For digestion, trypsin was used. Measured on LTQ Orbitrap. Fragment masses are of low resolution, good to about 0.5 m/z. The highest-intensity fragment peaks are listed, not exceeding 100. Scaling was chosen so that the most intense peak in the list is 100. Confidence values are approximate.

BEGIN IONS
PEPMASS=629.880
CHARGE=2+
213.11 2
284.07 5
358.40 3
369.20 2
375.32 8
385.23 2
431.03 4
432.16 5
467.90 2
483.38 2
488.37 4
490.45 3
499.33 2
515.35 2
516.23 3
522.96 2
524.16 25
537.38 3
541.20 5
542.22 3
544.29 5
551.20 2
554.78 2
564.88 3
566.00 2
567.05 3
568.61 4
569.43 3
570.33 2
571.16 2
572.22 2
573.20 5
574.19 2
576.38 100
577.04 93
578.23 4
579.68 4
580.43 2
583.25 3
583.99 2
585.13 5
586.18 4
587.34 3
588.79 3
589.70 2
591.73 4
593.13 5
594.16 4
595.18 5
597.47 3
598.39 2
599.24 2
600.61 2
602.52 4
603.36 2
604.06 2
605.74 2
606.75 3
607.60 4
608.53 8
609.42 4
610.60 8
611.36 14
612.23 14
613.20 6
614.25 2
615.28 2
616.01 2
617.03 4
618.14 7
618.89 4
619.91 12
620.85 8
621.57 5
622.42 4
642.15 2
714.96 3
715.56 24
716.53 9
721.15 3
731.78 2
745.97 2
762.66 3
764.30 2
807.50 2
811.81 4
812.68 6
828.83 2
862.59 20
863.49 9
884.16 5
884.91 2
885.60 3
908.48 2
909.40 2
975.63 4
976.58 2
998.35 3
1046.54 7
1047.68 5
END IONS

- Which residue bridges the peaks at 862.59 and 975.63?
  The residue matching the gap of 113.04 is leucine or isoleucine (L/I), residue mass 113.08.

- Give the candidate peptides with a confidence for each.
  * IVALFPKDISR (prob. 0.99)

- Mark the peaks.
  [(284.07, "b(3)"), (369.20, "a(4)"), (375.32, "y(3)"), (524.16, "y(9)^2+"), (544.29, "b(5)"), (715.56, "y(6)"), (716.53, "y(6) isotope"), (862.59, "y(7)"), (863.49, "y(7) isotope"), (975.63, "y(8)"), (976.58, "y(8) isotope"), (1046.54, "y(9)"), (1047.68, "y(9) isotope")]

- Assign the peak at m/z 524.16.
  Ion y(9)^2+ is the peak at m/z 524.16: the last 9 residues (ALFPKDISR), charge 2+.

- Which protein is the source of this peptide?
  Glycogen phosphorylase, liver form (Pygl, Q9ET01), residues 415 to 425.

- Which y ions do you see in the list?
  y3, y6, y7, y8 and y9.